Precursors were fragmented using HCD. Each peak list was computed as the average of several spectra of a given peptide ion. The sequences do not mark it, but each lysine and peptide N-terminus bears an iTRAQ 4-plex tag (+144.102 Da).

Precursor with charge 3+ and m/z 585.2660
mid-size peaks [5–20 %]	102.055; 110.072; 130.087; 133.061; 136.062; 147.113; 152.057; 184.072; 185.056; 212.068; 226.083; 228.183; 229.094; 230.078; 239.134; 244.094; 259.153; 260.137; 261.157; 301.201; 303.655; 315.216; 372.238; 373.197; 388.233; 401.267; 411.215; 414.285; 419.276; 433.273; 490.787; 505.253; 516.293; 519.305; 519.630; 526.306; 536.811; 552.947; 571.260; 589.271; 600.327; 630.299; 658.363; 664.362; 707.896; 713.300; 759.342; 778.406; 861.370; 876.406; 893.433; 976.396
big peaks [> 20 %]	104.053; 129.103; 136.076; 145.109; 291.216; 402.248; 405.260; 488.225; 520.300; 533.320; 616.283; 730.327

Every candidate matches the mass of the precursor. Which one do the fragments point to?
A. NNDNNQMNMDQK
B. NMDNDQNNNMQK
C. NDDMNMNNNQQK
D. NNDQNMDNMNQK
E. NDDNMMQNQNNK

NNDQNMDNMNQK (D). The matched b and y ions number 5 for A, 6 for B, 3 for C, 13 for D and 4 for E.

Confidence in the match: 99%
Identified fragments: y1 = 291.216, b5 = 730.327, b3 = 488.225, y3 = 533.320, b4 = 616.283, intact tag = 145.109, imm(M) = 104.053, y2-NH3 = 402.248, b1 = 259.153, int. ND = 230.078, y3-NH3 = 516.293, y2 = 419.276, b2 = 373.197, y5 = 778.406, y2-H2O = 401.267, y4 = 664.362, b7 = 976.396, b5-NH3 = 713.300, y6 = 893.433, b6 = 861.370, int. DQ = 244.094, y6-NH3 = 876.406